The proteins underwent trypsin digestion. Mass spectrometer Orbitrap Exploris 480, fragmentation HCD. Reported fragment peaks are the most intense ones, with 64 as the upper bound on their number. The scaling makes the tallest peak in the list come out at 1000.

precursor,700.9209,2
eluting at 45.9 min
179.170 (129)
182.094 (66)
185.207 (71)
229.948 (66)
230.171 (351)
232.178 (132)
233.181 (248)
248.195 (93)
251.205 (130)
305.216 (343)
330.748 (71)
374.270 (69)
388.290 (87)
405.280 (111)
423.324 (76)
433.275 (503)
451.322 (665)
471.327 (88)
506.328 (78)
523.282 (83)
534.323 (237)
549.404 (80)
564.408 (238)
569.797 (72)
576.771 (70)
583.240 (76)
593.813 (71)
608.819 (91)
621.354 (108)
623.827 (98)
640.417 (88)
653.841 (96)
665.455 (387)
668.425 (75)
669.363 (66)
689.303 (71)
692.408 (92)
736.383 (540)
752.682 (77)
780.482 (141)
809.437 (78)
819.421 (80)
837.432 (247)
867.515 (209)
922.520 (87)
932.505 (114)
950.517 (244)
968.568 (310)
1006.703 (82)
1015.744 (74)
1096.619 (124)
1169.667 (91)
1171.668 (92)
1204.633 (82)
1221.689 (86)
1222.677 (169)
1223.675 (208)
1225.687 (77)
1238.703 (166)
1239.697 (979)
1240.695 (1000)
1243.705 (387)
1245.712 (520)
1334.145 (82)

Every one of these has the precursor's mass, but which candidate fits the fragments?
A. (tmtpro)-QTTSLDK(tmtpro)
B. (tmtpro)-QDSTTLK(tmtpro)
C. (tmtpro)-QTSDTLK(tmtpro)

Candidate C. Totals of matched b and y ions: 6 for A, 8 for B and 12 for C.

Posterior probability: 0.99
Peaks accounted for: {"cleaved tag": 305.216, "a1": 405.280, "b1": 433.275, "y1": 451.322, "a2": 506.328, "b2": 534.323, "y2": 564.408, "b3": 621.354, "y3": 665.455, "precursor-17^2": 692.408, "b4": 736.383, "y4": 780.482, "a5": 809.437, "b5-18": 819.421, "b5": 837.432, "y5": 867.515, "a6": 922.520, "b6-18": 932.505, "b6": 950.517, "y6": 968.568}